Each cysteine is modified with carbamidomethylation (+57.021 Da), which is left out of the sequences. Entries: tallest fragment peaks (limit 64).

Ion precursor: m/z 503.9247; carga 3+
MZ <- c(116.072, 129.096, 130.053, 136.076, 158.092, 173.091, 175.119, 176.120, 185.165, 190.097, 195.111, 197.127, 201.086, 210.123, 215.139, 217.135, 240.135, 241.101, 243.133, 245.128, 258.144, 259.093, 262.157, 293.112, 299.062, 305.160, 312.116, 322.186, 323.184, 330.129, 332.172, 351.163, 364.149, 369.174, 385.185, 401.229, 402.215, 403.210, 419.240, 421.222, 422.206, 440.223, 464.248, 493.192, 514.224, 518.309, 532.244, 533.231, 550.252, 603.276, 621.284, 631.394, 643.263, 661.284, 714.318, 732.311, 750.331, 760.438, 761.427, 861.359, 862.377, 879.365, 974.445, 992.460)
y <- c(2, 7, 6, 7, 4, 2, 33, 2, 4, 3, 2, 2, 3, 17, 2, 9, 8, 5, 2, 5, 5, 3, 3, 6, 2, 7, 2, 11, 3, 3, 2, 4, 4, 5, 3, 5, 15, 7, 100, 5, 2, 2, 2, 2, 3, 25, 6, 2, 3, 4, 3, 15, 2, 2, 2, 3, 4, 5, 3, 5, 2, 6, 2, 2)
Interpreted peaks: y1 +R at 175.119, y2 +F at 322.186, y3 +P at 419.240, y3++ at 210.123, y4 +V at 518.309, y5 +L at 631.394, y6 +E at 760.438, b2 +EK at 258.144, b4 +YE at 550.252, b5 +A at 621.284, b6 +E at 750.331, b7 +E at 879.365, b8 +L at 992.460, y1-NH3 at 158.092, y2-NH3 at 305.160, y3-H2O at 401.229, y3-NH3 at 402.215, b2-H2O at 240.135, b4-H2O at 532.244, b4-NH3 at 533.231, b5-H2O at 603.276, b6-H2O at 732.311, b7-H2O at 861.359, b8-H2O at 974.445, internal EA-CO at 173.091, internal VP at 197.127, internal EA at 201.086, internal EL-CO at 215.139, internal PF-CO at 217.135, internal EL at 243.133, internal PF at 245.128, internal EE at 259.093, internal YE at 293.112, internal EAE-H2O at 312.116, internal EAE at 330.129, internal YEA at 364.149, internal YEAE at 493.192, immonium Y at 136.076
Putative peptide: EKYEAEELVPFR 0.99
Modifications: none; Formula: C69H104N16O22; Theoretical neutral mass: 1508.7511 Da; Bonds covered: 9 of 11; From protein: Pyruvate oxidase (spxB, Q54970); Observed mass: 1508.752 Da; Residues the ladder does not order: E1-K2, Y3-E4

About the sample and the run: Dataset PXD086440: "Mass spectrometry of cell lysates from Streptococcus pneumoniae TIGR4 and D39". The study's record names Streptococcus pneumoniae TIGR4 and Streptococcus pneumoniae D39. Sample details: strain: D39; genotype: wild type; material: cell lysate; extract: size-exclusion fractions 4-5, >10 kDa, SDS-PAGE band. The proteins underwent trypsin digestion. The instrument in this experiment was Q Exactive HF.